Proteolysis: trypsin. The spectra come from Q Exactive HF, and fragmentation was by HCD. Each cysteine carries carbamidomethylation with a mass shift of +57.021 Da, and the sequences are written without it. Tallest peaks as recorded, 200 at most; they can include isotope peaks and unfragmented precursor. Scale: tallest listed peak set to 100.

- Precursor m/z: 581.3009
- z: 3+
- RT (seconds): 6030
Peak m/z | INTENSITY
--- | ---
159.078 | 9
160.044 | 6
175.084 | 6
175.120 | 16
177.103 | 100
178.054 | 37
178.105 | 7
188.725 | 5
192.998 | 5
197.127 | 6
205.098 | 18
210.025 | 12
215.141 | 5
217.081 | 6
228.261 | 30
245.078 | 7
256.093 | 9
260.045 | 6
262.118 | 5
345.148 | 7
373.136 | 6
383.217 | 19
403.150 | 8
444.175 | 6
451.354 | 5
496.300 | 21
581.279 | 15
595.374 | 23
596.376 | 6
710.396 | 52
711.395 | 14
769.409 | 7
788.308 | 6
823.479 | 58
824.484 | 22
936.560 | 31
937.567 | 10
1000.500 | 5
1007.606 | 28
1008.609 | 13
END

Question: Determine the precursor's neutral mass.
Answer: 1740.881 Da [(m/z − 1.00728) × 3].

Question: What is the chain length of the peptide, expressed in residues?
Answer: Peptide length = 16 residues.

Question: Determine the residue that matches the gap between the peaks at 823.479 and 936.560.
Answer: The interval measures 113.081 and matches leucine or isoleucine (L/I), residue mass 113.084.

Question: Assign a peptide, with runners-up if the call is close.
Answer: GFGTDEQAIIDVLAHR - firm, 99%

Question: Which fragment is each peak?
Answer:
159.078  GT internal
175.120  y1
177.103  a2
178.105  a2 13C
205.098  b2
217.081  TD internal
245.078  DE internal
262.118  b3
373.136  DEQ internal
383.217  y3
403.150  GTDE internal
444.175  DEQA internal
496.300  y4
595.374  y5
596.376  y5 13C
710.396  y6
711.395  y6 13C
769.409  y14++
788.308  b8-H2O
823.479  y7
824.484  y7 13C
936.560  y8
937.567  y8 13C
1007.606  y9
1008.609  y9 13C